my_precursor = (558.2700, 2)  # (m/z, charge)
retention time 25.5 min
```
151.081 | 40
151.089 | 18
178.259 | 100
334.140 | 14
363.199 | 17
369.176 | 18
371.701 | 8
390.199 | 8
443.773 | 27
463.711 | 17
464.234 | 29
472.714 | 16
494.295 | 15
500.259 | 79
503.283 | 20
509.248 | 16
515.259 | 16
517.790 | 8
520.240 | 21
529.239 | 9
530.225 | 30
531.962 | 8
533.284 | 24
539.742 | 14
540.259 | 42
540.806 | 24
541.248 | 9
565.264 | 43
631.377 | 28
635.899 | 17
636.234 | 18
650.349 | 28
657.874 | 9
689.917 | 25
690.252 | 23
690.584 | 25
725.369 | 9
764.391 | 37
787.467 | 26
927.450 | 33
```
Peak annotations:
b(5)+ 565.264
y(7)+ 764.391
y(8)+ 927.450
y(8)++ 464.234
y(6)+ 650.349
y(3)+ 363.199
b(3)-H2O+ 334.140
Candidate: STYNVSTSTR [confident]
PTMs: none | Molecular formula: C45H74N14O19 | Calculated monoisotopic mass: 1114.5255 Da | Mass error: -0.0 ppm | Cleavages seen: 5 of 9 | From protein: Poly(A) polymerase gamma (PAPOLG, Q9BWT3) | Order not shown by the fragments: S1-T2, S6-T7, S8-R10

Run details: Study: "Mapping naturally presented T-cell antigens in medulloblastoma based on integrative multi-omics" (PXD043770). Sample organism: Homo sapiens. Sample details: material: brain tumor tissue; clinical group: medulloblastoma; extract: HLA class I immunoprecipitation (W6/32). Was there a digestion step? No, the peptides were measured without protease treatment. Instrument: Orbitrap Fusion Lumos (fragmentation by CID).